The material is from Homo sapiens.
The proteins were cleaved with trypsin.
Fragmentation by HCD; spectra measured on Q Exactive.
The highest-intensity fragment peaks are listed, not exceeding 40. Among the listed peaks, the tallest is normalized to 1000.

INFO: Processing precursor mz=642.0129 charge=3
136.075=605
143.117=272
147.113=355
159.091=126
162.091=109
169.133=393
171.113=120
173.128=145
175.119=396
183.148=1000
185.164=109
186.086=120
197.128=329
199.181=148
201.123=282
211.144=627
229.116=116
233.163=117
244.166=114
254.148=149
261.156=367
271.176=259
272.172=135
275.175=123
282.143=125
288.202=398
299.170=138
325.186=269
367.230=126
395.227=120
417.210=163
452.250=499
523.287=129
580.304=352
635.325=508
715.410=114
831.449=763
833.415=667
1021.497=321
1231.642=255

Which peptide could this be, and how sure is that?
[-17.0265]-QAVLGAGLPISTPC[+57.0215]TTINK (0.99)

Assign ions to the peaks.
m/z 147.113: y1
m/z 186.086: internal GAG
m/z 254.148: a3
m/z 261.156: y2
m/z 282.143: b3
m/z 299.170: internal LGAG
m/z 395.227: b4
m/z 417.210: y7++
m/z 452.250: b5
m/z 523.287: b6
m/z 580.304: b7
m/z 833.415: y7
m/z 1021.497: y9
m/z 1231.642: y11

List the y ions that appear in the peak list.
y1, y2, y7, y9 and y11.

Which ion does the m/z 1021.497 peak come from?
m/z 1021.497 is assigned as y9, that is, the last 9 residues (STPCTTINK), charge 1+.